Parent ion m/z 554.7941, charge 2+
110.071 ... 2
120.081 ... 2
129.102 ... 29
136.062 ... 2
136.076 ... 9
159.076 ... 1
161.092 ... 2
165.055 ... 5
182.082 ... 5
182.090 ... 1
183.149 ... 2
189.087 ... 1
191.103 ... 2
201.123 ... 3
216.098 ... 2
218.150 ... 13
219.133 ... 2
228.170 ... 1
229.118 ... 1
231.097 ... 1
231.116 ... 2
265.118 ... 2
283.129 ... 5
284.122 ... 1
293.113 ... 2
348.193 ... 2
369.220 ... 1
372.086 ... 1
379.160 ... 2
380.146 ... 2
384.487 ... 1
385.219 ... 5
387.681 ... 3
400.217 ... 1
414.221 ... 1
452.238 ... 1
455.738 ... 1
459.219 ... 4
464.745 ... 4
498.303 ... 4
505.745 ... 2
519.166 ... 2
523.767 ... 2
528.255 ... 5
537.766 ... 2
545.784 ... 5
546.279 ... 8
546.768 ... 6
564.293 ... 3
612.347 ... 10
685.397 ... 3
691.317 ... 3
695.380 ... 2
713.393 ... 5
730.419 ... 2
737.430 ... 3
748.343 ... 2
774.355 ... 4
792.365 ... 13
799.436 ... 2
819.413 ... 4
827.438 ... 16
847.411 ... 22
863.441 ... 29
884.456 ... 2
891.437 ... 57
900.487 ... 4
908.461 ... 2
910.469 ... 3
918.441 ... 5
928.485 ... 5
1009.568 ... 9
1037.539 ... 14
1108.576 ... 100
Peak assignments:
  218.150 y2
  737.430 y6
  369.220 y6 2+
  900.487 y7
  528.255 b4
  691.317 b5
  792.365 b6
  891.437 b7
  201.123 y2-NH3
  774.355 b6-H2O
  387.681 b6-H2O 2+
  863.441 a7
  545.784 precursor-H2O 2+
  546.279 precursor-NH3 2+
  1108.576 precursor
  136.076 imm(Y)
Possible peptides:
1) (-17.03)-QPYRYTVKA: 0.99
Calculated mass: 1107.5713 Da
Bonds covered: 6 of 8
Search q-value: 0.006
Protein match: Integrin beta-4 (ITGB4, P16144)
Protein's organism: Homo sapiens

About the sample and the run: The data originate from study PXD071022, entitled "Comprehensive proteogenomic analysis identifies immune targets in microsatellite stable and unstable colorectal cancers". Species sampled: Homo sapiens. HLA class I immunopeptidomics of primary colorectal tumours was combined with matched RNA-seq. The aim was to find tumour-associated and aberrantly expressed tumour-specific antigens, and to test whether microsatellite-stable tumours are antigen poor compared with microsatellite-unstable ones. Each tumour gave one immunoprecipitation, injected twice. Experimental condition: material: primary tumor tissue (large intestine); clinical group: mucinous adenocarcinoma; extract: HLA class I peptides (W6/32 immunoprecipitation). There was no protease digestion in this experiment. Tandem mass spectra were obtained on Orbitrap Ascend.